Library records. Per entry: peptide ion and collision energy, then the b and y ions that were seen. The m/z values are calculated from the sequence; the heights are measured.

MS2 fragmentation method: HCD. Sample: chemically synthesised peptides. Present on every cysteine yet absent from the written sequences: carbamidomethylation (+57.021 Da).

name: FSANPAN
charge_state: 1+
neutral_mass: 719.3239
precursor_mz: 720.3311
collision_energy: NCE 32
mzs: [133.061,204.098,235.108,301.151,415.194,420.188,517.241,588.278]
intensities: [4,8,10,100,6,11,5,7]
annotation: ["y1","y2","b2","y3","y4","b4","b5","b6"]

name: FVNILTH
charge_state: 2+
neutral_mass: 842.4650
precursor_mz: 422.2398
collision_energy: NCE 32
mzs: [156.077,247.144,257.124,361.187,370.208,483.293,597.336,696.404]
intensities: [100,23,95,11,41,13,43,11]
annotation: ["y1","b2","y2","b3","y3","y4","y5","y6"]

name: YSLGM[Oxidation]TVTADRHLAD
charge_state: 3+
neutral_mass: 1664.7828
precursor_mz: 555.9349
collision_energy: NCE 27
mzs: [134.045,205.082,251.103,306.167,449.723,549.781,611.326,623.298,651.809,674.819,708.351,726.353,751.867,797.390,898.438,997.506,1098.554]
intensities: [9,4,35,2,6,18,5,9,77,9,100,9,80,10,29,6,5]
annotation: ["y1","y2","b2","y5(2+)","y8(2+)","y10(2+)","y5","y11(2+)","y12(2+)","b12(2+)","y13(2+)","y6","y14(2+)","y7","y8","y9","y10"]

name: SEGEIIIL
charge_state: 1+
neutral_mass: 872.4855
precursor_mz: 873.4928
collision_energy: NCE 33
mzs: [217.082,245.186,274.103,403.146,516.230,629.314,742.398]
intensities: [22,9,20,100,91,32,5]
annotation: ["b2","y2","b3","b4","b5","b6","b7"]

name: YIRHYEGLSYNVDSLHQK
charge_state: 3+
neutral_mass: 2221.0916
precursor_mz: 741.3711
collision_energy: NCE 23
mzs: [147.113,275.171,412.230,413.725,431.714,460.225,470.746,516.767,552.278,560.283,570.315,595.794,612.346,641.814,680.846,698.836,727.373,748.370,805.884,826.442,826.899,849.400,895.429,905.942,919.442,940.485,973.479,974.471,1032.526,1038.500,1103.548,1190.580,1360.686]
intensities: [5,26,23,6,24,18,20,66,21,77,5,35,26,37,6,100,89,98,41,36,5,4,6,19,5,55,7,47,21,24,26,35,7]
annotation: ["y1","y2","y3","y7(2+)","b6(2+)","b7(2+)","y8(2+)","b8(2+)","y9(2+)","b9(2+)","b4","y10(2+)","y5","b10(2+)","y12(2+)","b11(2+)","y6","b12(2+)","b13(2+)","y7","y14(2+)","b14(2+)","y15(2+)","b15(2+)","b7","y8","y16(2+)","b16(2+)","b8","b17(2+)","y9","y10","y12"]

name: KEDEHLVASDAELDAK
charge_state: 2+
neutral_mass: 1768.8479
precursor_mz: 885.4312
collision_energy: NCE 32
mzs: [147.113,218.150,258.145,333.177,373.172,446.261,502.214,562.765,575.304,598.283,634.828,639.273,646.341,662.804,699.349,719.346,752.357,756.862,761.368,776.860,812.378,821.384,848.400,851.426,919.437,922.463,1009.495,1018.505,1124.522,1131.589,1195.559,1268.648,1324.602,1397.691,1437.686,1552.713,1623.750,1641.760]
intensities: [29,100,6,52,15,37,13,12,12,13,8,50,37,27,4,8,71,12,12,25,17,15,29,56,69,27,8,62,17,37,10,17,21,8,12,25,8,4]
annotation: ["y1","y2","b2","y3","b3","y4","b4","b10(2+)","y5","b11(2+)","y12(2+)","b5","y6","b12(2+)","y13(2+)","b13(2+)","b6","y14(2+)","y7","b14(2+)","b15(2+)","y15(2+)","y8","b7","y9","b8","b9","y10","b10","y11","b11","y12","b12","y13","b13","b14","b15","y15"]

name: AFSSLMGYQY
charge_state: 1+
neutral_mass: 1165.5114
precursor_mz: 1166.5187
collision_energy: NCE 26
mzs: [219.113,306.145,310.140,393.177,473.203,506.261,530.225,637.301,661.265,694.323,774.349,857.386,861.381,948.413,985.445]
intensities: [6,9,51,12,17,84,17,69,100,64,29,93,14,13,62]
annotation: ["b2","b3","y2","b4","y3","b5","y4","b6","y5","b7","y6","b8","y7","y8","b9"]

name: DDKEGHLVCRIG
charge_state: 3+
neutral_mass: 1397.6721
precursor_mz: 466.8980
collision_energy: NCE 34
mzs: [189.123,231.061,253.131,302.665,341.643,345.224,359.207,398.185,427.737,447.719,456.248,505.255,520.769,545.220,584.816,604.324,642.330,682.279,717.408,795.363,854.466,911.488,1040.531]
intensities: [3,10,1,3,29,7,4,7,18,1,16,83,30,4,28,100,8,29,45,2,2,5,2]
annotation: ["y2","b2","y4(2+)","y5(2+)","b6(2+)","y3","y6(2+)","b7(2+)","y7(2+)","b8(2+)","y8(2+)","y4","y9(2+)","b5","y10(2+)","y5","y11(2+)","b6","y6","b7","y7","y8","y9"]

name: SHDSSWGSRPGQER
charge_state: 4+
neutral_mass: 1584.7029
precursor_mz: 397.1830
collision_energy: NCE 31
mzs: [175.119,225.098,293.651,340.125,371.701,415.217,427.157,443.728,489.242,514.189,536.768,586.294]
intensities: [9,17,2,10,2,9,5,100,3,7,13,17]
annotation: ["y1","b2","y5(2+)","b3","y6(2+)","y7(2+)","b4","y8(2+)","y4","b5","y9(2+)","y5"]